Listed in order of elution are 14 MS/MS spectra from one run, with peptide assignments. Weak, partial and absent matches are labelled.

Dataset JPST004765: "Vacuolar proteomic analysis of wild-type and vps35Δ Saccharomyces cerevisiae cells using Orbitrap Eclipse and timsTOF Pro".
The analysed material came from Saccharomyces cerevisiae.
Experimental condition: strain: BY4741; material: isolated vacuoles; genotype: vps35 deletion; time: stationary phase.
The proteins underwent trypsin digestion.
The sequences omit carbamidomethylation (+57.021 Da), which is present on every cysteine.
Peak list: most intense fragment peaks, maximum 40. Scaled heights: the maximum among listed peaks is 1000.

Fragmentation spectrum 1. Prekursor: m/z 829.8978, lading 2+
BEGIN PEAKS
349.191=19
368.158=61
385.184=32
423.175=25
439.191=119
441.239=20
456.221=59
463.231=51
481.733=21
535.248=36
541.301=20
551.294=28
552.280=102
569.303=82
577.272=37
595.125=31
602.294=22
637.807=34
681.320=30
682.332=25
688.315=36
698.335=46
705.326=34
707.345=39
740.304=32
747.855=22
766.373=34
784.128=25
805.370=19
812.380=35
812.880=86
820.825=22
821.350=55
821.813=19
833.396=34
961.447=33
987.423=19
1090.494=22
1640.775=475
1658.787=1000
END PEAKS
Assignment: QQQALEQQQNGGAMK
Confidence: confident
Molecular formula: C66H111N23O25S | Explained intensity: 66% | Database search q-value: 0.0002 | Organism: Saccharomyces cerevisiae | Observed mass: 1657.781 Da
Peak annotations: 349.191 y3+; 368.158 b3-NH3+; 385.184 b3+; 439.191 b4-NH3+; 441.239 int QQAL; 456.221 b4+; 463.231 y5+; 541.301 a5+; 551.294 b5-H2O+; 552.280 b5-NH3+; 569.303 b5+; 577.272 y6+; 602.294 y11++; 637.807 y12++; 681.320 b6-NH3+; 682.332 b6-NH3+ isotope; 688.315 y7-NH3+; 698.335 b6+; 705.326 y7+; 833.396 y8+; 961.447 y9+; 1090.494 y10+; 1658.787 precursor+

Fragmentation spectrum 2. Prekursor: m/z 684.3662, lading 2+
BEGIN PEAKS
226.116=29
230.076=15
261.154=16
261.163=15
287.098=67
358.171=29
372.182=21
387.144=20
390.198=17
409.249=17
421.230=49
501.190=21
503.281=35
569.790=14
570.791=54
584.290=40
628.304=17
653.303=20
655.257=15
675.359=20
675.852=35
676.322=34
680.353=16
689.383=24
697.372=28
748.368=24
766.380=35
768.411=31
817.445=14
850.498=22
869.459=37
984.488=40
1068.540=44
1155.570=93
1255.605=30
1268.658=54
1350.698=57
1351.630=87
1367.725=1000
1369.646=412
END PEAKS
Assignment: VLSHNQSVLENK
Confidence: confident
Molecular formula: C58H98N18O20 | Explained intensity: 54% | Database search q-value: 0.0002 | Organism: Saccharomyces cerevisiae | Observed mass: 1366.718 Da
Peak annotations: 261.154 y2+; 372.182 y3-H2O+; 390.198 y3+; 503.281 y4+; 675.359 precursor-H2O++; 675.852 precursor-NH3++; 689.383 y6+; 748.368 b7-H2O+; 766.380 b7+; 817.445 y7+; 1068.540 y9+; 1155.570 y10+; 1268.658 y11+; 1367.725 precursor+

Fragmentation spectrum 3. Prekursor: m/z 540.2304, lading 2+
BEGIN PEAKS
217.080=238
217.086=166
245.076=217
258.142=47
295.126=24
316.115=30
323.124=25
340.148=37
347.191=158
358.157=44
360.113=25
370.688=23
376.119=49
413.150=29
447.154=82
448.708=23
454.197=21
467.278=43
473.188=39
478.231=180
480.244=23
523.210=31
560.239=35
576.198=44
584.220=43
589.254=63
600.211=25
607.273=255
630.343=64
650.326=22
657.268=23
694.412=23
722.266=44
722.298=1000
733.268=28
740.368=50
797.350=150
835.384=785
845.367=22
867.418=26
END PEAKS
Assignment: DELDEMAEK
Confidence: confident
Molecular formula: C43H70N10O20S | Explained intensity: 75% | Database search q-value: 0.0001 | Organism: Saccharomyces cerevisiae | Observed mass: 1078.446 Da
Peak annotations: 217.080 a2+; 245.076 b2+; 258.142 y2-H2O+; 340.148 b3-H2O+; 347.191 y3+; 358.157 b3+; 376.119 int DEM; 447.154 int DEMA; 473.188 b4+; 478.231 y4+; 584.220 b5-H2O+; 607.273 y5+; 722.298 y6+; 733.268 b6+; 835.384 y7+

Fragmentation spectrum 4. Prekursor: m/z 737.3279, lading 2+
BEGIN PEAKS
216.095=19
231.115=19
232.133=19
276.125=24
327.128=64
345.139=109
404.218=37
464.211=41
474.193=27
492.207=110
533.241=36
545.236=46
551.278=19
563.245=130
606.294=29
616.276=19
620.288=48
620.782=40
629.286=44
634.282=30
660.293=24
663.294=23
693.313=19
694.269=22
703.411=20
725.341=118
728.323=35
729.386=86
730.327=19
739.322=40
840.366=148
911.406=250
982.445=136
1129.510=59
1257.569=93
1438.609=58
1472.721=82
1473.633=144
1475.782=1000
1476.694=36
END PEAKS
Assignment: DTQFAADSSFGEAK
Confidence: confident
Molecular formula: C63H92N16O25 | Explained intensity: 52% | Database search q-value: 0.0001 | Organism: Saccharomyces cerevisiae | Observed mass: 1472.641 Da
Peak annotations: 327.128 b3-H2O+; 345.139 b3+; 404.218 y4+; 464.211 a4+; 474.193 b4-H2O+; 492.207 b4+; 545.236 b5-H2O+; 551.278 y5+; 563.245 b5+; 606.294 a6+; 616.276 b6-H2O+; 620.782 y12-NH3++; 629.286 y12++; 634.282 b6+; 725.341 y7+; 728.323 precursor-H2O++; 840.366 y8+; 911.406 y9+; 982.445 y10+; 1129.510 y11+; 1257.569 y12+; 1473.633 precursor+

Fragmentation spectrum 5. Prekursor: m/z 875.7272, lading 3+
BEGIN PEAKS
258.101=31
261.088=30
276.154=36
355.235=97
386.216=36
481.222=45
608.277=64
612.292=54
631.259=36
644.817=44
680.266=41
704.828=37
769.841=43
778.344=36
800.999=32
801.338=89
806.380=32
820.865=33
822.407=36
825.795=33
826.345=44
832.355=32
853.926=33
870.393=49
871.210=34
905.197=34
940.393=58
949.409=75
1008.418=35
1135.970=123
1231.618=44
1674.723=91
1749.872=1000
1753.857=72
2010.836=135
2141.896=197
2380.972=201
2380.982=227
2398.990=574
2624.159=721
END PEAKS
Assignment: IIQEMNEETEADSSNRLEEMEK
Confidence: fairly confident
Molecular formula: C105H173N29O45S2 | Explained intensity: 33% | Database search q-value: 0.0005 | Organism: Saccharomyces cerevisiae | Observed mass: 2624.160 Da
Peak annotations: 276.154 y2+; 355.235 b3+; 704.828 y12++; 778.344 y6+; 940.393 y16-NH3++; 1135.970 y19++; 2010.836 y17+; 2141.896 y18+; 2380.982 y20-H2O+; 2398.990 y20+

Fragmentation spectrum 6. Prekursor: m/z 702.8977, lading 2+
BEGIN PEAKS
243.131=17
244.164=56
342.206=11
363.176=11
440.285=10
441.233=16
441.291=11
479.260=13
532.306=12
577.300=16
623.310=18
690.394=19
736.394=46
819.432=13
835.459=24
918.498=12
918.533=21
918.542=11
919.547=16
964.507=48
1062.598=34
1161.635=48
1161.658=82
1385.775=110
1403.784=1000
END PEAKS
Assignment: not identified
Observed mass: 1403.781 Da

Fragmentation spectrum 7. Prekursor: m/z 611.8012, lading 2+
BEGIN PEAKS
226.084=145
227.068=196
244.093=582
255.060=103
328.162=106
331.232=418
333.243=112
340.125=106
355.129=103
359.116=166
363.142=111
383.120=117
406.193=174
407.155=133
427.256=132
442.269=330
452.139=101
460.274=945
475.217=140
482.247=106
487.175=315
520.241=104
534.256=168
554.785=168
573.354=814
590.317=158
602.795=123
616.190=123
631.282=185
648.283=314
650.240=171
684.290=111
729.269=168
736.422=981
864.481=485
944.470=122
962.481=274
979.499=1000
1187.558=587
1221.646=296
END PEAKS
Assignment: DQDQYLEIAK
Confidence: confident
Molecular formula: C53H83N13O20 | Explained intensity: 70% | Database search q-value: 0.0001 | Organism: Saccharomyces cerevisiae | Observed mass: 1221.588 Da
Peak annotations: 226.084 b2-H2O+; 227.068 b2-NH3+; 244.093 b2+; 331.232 y3+; 359.116 b3+; 406.193 int YLE; 407.155 int DQY; 427.256 int LEIA; 442.269 y4-H2O+; 460.274 y4+; 487.175 b4+; 520.241 int DQYL; 534.256 int QYLE; 573.354 y5+; 602.795 precursor-H2O++; 650.240 b5+; 736.422 y6+; 864.481 y7+; 962.481 y8-NH3+; 979.499 y8+

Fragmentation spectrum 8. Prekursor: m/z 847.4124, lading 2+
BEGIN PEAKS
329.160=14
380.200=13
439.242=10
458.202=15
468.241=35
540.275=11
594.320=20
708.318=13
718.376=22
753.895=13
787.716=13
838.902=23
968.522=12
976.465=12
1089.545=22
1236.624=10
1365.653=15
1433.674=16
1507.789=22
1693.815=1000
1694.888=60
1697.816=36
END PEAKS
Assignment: AAWEFLEENRDSVK
Confidence: fairly confident
Molecular formula: C75H112N20O25 | Explained intensity: 79% | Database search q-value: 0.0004 | Organism: Saccharomyces cerevisiae | Observed mass: 1692.810 Da
Peak annotations: 329.160 b3+; 458.202 b4+; 838.902 precursor-NH3++; 976.465 b8+; 1089.545 y9+; 1236.624 y10+; 1365.653 y11+; 1693.815 precursor+

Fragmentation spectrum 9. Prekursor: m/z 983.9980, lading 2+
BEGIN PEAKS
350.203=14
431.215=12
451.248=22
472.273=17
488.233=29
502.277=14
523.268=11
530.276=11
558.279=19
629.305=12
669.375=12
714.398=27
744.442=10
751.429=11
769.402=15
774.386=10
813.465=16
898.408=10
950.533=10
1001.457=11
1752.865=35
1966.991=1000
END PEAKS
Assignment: ITSEVALVHENALDNWR
Confidence: fairly confident
Molecular formula: C86H135N25O28 | Explained intensity: 84% | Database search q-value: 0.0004 | Organism: Saccharomyces cerevisiae | Observed mass: 1965.981 Da
Peak annotations: 431.215 b4+; 530.276 b5+; 714.398 b7+; 774.386 y6+; 813.465 b8+; 950.533 b9+; 1752.865 y15+; 1966.991 precursor+

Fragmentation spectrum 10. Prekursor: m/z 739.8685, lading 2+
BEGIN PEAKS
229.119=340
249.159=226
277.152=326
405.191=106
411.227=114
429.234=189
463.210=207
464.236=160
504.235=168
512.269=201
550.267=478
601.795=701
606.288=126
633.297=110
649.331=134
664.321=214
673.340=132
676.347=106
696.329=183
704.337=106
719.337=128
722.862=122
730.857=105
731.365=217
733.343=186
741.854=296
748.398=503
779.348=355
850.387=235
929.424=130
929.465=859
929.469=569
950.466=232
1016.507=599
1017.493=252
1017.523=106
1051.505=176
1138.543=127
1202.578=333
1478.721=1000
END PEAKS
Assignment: YIWSPINAANDSK
Confidence: fairly confident
Molecular formula: C67H99N17O21 | Explained intensity: 47% | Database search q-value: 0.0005 | Organism: Saccharomyces cerevisiae | Observed mass: 1477.722 Da
Peak annotations: 249.159 a2+; 277.152 b2+; 463.210 y4+; 550.267 b4+; 601.795 y11++; 649.331 y12-H2O++; 719.337 y7+; 730.857 precursor-H2O++; 731.365 precursor-NH3++; 929.469 y9+; 1016.507 b9+; 1017.523 b9+ isotope; 1202.578 y11+; 1478.721 precursor+

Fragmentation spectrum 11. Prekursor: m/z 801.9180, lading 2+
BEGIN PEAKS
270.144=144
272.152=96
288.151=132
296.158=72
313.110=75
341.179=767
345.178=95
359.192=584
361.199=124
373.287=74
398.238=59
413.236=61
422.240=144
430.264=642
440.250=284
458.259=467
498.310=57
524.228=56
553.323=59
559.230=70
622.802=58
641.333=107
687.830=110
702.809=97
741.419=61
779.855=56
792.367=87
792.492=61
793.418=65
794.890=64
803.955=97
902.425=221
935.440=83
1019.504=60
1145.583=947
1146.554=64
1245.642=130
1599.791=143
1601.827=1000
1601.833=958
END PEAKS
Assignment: SLSAVPINESVFDPK
Confidence: fairly confident
Molecular formula: C72H115N17O24 | Explained intensity: 48% | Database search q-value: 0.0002 | Organism: Saccharomyces cerevisiae | Observed mass: 1601.821 Da
Peak annotations: 270.144 b3-H2O+; 288.151 b3+; 341.179 b4-H2O+; 359.192 b4+; 430.264 a5+; 440.250 b5-H2O+; 458.259 b5+; 793.418 precursor-NH3++; 935.440 y8+; 1145.583 y10+

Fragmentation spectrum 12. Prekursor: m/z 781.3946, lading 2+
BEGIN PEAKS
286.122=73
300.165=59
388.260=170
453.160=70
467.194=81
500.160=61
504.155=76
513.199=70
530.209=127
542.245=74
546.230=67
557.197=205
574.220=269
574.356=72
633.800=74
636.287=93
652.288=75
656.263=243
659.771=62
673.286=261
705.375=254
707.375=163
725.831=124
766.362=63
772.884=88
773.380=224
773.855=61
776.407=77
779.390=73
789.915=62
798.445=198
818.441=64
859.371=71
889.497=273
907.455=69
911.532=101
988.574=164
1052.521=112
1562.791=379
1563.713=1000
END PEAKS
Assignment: SADNWVDSLSVIQK
Confidence: fairly confident
Molecular formula: C68H108N18O24 | Explained intensity: 31% | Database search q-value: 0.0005 | Organism: Saccharomyces cerevisiae | Observed mass: 1560.775 Da
Peak annotations: 388.260 y3+; 546.230 a5+; 557.197 b5-NH3+; 574.220 b5+; 574.356 y5+; 656.263 b6-NH3+; 673.286 b6+; 772.884 precursor-NH3++; 889.497 y8+; 988.574 y9+

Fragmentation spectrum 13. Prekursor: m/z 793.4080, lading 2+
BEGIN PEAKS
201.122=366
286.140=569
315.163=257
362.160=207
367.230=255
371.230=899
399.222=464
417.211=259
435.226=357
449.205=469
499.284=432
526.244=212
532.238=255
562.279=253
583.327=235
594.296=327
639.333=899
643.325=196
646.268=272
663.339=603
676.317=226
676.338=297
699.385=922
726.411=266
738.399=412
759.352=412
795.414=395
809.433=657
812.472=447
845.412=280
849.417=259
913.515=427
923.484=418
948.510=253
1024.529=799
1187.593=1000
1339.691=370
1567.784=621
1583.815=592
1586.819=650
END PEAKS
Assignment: DLGIYTNAVLESYK
Confidence: confident
Molecular formula: C72H112N16O24 | Explained intensity: 52% | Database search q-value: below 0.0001 | Organism: Saccharomyces cerevisiae | Observed mass: 1584.801 Da
Peak annotations: 201.122 a2+; 286.140 b3+; 371.230 a4+; 399.222 b4+; 435.226 int GIYT; 526.244 y4+; 562.279 b5+; 594.296 y10++; 639.333 y5+; 663.339 b6+; 738.399 y6+; 759.352 b7-H2O+; 809.433 y7+; 923.484 y8+; 1024.529 y9+; 1187.593 y10+; 1339.691 y12-H2O+

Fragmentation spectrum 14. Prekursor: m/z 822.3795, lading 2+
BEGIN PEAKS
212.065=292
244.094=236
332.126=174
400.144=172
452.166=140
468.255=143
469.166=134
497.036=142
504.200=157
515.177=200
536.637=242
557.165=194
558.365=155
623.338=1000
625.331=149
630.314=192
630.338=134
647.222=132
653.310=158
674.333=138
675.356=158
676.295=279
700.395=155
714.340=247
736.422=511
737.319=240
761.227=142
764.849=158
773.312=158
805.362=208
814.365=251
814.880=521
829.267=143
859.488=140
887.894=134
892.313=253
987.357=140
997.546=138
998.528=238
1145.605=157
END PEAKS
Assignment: TDNSNDNFITDLFK
Confidence: fairly confident
Molecular formula: C71H106N18O27 | Explained intensity: 26% | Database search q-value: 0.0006 | Organism: Saccharomyces cerevisiae | Observed mass: 1642.744 Da
Peak annotations: 400.144 b4-H2O+; 515.177 b5-NH3+; 623.338 y5+; 647.222 b6+; 714.340 y12++; 736.422 y6+